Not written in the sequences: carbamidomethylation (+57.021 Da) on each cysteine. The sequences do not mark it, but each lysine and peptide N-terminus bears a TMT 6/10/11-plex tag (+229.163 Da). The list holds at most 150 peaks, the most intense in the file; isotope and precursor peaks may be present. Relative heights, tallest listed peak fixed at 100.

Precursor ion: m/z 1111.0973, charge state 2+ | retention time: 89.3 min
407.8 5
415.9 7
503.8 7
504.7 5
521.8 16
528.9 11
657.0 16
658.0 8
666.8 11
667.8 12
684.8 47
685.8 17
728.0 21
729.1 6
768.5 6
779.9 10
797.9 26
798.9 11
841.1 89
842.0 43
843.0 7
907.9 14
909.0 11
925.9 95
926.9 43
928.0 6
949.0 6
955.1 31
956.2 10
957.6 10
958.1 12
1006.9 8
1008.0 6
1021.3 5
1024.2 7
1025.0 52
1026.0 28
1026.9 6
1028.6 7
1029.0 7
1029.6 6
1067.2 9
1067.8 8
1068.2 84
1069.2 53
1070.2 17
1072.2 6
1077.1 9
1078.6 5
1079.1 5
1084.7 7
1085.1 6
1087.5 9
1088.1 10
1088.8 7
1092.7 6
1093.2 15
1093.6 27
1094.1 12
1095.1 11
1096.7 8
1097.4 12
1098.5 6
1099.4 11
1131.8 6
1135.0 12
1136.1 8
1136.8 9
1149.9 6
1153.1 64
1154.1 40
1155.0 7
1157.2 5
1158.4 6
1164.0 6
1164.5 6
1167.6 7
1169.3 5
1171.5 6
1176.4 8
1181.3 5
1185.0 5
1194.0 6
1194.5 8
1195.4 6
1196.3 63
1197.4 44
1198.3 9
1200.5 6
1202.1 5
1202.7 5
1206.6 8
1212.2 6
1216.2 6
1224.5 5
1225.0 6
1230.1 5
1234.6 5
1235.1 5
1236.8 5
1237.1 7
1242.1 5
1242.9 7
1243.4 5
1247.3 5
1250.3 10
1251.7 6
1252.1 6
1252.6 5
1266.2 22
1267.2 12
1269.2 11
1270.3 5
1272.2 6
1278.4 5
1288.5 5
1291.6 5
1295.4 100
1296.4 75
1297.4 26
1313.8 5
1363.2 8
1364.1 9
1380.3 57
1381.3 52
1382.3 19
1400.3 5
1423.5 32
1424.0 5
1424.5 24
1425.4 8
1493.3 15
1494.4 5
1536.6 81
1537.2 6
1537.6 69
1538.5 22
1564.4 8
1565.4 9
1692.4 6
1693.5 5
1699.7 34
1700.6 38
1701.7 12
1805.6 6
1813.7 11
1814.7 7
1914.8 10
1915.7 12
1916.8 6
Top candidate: SVLQAINLQVQIYNTCQ
Posterior probability: 99%
Formula: C94[13C]4H162N25[15N]O30S | Bonds covered: 14 of 16 | Protein's organism: Homo sapiens | Neutral mass: 2220.180 Da
Fragment matches: 407.8 is y3 | 415.9 is b2 | 503.8 is y4-H2O | 521.8 is y4 | 528.9 is b3 | 657.0 is b4 | 658.0 is b4 isotope | 666.8 is y5-H2O | 667.8 is y5-NH3 | 684.8 is y5 | 685.8 is y5 isotope | 728.0 is b5 | 729.1 is b5 isotope | 779.9 is y6-H2O | 797.9 is y6 | 798.9 is y6 isotope | 841.1 is b6 | 842.0 is b6 isotope | 925.9 is y7 | 926.9 is y7 isotope | 955.1 is b7 | 956.2 is b7 isotope | 1025.0 is y8 | 1026.0 is y8 isotope | 1068.2 is b8 | 1069.2 is b8 isotope | 1153.1 is y9 | 1154.1 is y9 isotope | 1196.3 is b9 | 1197.4 is b9 isotope | 1266.2 is y10 | 1267.2 is y10 isotope | 1278.4 is b10-NH3 | 1295.4 is b10 | 1296.4 is b10 isotope | 1363.2 is y11-NH3 | 1380.3 is y11 | 1381.3 is y11 isotope | 1423.5 is b11 | 1493.3 is y12 | 1494.4 is y12 isotope | 1536.6 is b12 | 1564.4 is y13 | 1565.4 is y13 isotope | 1692.4 is y14 | 1693.5 is y14 isotope | 1699.7 is b13 | 1700.6 is b13 isotope | 1805.6 is y15 | 1813.7 is b14 | 1814.7 is b14 isotope | 1914.8 is b15 | 1915.7 is b15 isotope

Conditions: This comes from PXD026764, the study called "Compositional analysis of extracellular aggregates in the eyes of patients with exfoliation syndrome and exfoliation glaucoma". The biological material was derived from Homo sapiens. Sample conditions: material: lens capsule; fraction: 40% acetonitrile elution step. Proteins were digested with trypsin. Acquisition details: instrument Orbitrap Fusion, fragmentation CID. Fragment masses are of low resolution, good to about 0.5 m/z.